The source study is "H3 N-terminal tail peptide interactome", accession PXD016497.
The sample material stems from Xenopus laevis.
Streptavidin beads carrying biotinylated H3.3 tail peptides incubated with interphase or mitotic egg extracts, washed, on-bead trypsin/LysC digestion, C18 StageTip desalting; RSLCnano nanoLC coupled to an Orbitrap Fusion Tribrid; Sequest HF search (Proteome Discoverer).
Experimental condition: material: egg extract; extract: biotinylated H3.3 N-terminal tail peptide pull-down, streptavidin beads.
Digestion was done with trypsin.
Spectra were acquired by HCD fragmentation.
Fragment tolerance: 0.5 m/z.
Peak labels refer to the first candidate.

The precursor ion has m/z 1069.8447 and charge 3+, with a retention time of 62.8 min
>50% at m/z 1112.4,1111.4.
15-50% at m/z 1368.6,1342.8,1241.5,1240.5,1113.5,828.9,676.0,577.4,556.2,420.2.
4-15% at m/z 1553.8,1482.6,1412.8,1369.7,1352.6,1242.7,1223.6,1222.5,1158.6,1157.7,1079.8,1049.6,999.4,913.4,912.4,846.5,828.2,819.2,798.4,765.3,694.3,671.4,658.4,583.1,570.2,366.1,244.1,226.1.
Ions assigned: 244.1 (y2-H2O) | 366.1 (b3) | 420.2 (y4) | 556.2 (y10²⁺) | 583.1 (y5) | 671.4 (b13²⁺) | 694.3 (b6) | 765.3 (b7) | 798.4 (y7) | 912.4 (b8) | 913.4 (y8) | 999.4 (b9) | 1111.4 (y10) | 1112.4 (y10 13C) | 1157.7 (b11) | 1222.5 (y11-H2O or y23²⁺) | 1240.5 (y11) | 1241.5 (y11 13C) | 1368.6 (y12) | 1369.7 (y12 13C) | 1412.8 (b14 or y27-H2O²⁺)
Call: EHVQTVAFSTGLAANEALQEPTDNTYSASR
Probability correct: 0.99
Elemental formula: C136H211N39O51
Monoisotopic mass: 3206.5116 Da
Error: +0.2 ppm
Share of listed intensity explained: 64%
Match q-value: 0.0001
Observed mass: 3206.512 Da
Stretches of unproven order: E1-V3, Q4-V6, T10-G11, L12-A13, A14-L18, P21-T22, N24-T25, S27-R30